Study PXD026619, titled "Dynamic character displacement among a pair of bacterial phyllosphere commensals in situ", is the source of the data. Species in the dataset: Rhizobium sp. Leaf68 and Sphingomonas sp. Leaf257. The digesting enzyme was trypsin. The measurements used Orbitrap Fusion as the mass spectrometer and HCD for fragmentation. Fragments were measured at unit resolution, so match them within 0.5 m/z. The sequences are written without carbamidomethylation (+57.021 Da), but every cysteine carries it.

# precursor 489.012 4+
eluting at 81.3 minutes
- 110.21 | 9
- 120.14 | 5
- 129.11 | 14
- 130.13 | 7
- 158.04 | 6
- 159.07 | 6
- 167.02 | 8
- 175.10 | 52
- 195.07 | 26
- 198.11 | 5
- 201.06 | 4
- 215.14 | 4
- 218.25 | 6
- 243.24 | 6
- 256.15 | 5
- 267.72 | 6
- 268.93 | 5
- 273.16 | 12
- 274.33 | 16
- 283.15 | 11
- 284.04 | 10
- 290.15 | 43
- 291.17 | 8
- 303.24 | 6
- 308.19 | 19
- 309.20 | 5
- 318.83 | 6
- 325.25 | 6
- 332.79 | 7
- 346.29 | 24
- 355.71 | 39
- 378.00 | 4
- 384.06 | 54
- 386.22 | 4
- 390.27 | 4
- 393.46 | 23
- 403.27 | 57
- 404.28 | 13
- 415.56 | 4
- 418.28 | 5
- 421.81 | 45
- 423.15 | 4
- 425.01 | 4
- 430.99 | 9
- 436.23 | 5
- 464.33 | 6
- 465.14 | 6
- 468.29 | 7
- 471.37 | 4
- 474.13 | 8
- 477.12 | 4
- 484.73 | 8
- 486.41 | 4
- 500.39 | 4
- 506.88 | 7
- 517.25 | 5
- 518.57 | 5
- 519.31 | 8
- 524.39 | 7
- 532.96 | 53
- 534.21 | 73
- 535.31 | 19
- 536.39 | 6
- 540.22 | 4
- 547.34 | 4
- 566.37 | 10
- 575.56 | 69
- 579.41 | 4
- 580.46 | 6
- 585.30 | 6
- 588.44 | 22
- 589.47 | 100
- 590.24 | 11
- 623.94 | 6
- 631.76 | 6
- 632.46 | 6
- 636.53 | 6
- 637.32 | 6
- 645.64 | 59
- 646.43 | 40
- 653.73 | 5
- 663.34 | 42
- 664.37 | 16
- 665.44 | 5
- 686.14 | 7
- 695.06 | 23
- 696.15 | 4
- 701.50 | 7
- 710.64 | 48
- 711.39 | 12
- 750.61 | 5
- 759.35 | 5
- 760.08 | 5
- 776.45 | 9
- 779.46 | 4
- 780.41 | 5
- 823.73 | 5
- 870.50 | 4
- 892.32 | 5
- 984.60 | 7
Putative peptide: HGIKEVDREILEMLDR
Confidence in the match: very high, 99%
Other candidates: none
Mods: none | Calculated monoisotopic mass: 1952.0149 Da | Matched intensity: 53% | Bond coverage: 12 of 15 | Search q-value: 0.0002 | Residues whose order the peaks leave open: H1-G2, V6-D7, R8-E9
Explained peaks: 175.10: y1; 195.07: b2; 273.16: y2-17; 283.15: b5^2; 290.15: y2; 308.19: b3; 355.71: b9^3; 393.46: b10^3; 403.27: y3; 404.28: y3 iso1; 418.28: b4-18; 430.99: b11^3 or y10^3; 436.23: b4; 474.13: b12^3; 484.73: precursor-18^4; 517.25: y4-17; 532.96: b9^2; 534.21: y4; 535.31: y4 iso1; 547.34: b5-18; 589.47: b10^2; 645.64: y10^2 or b11^2; 663.34: y5; 695.06: y11^2; 710.64: b12^2; 776.45: y6; 779.46: b7